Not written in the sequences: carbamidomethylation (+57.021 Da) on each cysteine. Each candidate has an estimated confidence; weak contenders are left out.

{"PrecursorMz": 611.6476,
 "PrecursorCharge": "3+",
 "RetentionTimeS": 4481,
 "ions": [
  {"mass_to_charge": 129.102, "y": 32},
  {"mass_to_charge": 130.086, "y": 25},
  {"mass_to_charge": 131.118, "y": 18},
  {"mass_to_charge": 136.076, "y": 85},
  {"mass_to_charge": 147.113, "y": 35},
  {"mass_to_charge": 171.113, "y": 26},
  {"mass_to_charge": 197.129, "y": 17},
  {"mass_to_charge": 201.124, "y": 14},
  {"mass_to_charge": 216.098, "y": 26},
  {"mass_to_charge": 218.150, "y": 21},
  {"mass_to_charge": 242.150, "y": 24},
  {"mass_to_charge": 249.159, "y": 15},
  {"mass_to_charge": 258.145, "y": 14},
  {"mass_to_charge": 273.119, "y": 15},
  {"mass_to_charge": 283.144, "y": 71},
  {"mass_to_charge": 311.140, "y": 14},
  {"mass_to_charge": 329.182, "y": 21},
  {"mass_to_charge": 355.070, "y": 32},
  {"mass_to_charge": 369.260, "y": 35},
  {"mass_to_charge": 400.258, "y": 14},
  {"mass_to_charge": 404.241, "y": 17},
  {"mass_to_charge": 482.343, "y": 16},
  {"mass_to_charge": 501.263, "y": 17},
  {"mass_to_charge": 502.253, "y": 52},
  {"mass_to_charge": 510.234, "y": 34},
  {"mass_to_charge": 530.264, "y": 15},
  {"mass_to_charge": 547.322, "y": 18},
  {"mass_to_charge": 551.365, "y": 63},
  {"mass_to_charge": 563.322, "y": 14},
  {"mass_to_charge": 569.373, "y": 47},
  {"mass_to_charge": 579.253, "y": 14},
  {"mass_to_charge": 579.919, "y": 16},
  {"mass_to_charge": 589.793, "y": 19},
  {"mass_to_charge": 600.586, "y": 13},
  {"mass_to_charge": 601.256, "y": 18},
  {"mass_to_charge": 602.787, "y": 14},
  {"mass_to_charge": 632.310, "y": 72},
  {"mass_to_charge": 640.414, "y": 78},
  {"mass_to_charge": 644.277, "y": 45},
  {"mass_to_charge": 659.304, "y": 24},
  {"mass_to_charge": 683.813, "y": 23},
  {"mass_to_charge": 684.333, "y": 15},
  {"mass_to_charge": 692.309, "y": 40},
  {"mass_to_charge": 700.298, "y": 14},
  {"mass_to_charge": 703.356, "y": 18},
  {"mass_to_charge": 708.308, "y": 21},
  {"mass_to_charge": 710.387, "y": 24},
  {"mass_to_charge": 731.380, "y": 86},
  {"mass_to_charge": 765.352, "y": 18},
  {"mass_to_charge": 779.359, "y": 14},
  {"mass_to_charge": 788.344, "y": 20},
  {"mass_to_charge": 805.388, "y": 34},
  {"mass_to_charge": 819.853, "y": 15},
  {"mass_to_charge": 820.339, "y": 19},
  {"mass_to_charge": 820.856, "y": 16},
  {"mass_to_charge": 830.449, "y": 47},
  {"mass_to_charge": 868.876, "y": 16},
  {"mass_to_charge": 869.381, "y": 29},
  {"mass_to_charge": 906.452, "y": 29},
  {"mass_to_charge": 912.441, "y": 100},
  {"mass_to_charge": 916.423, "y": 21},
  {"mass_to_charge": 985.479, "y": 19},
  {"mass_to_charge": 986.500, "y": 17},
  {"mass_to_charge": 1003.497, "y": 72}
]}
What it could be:
1. KGESVMVVPTLSEEEAK (confidence 0.99)
Modifications: none
Chemical formula: C78H133N19O29S
Explained intensity: 33%
Protein: Peroxiredoxin-6 (Prdx6, O08709)
Protein positions: 183-199
Order not shown by the fragments: K1-V5, S12-E15
Peak assignments:
y1-H2O 129.102
y1-NH3 130.086
y1 147.113
y2-NH3 201.124
y2 218.150
y3-H2O 329.182
b5 501.263
y9²⁺ 502.253
b6 632.310
y6 692.309
b7 731.380
y7 805.388
b8 830.449
y8 906.452
y9-H2O 985.479
y9 1003.497

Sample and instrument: The biological material was derived from Mus musculus. Experimental condition: material: retina; genotype: wild type; health: healthy; time: postnatal day 38; setting: dark rearing to postnatal day 28, then cyclic light rearing for 9 days; sex: male. enzyme=trypsin. MS2 spectra: HCD, acquired on Q Exactive.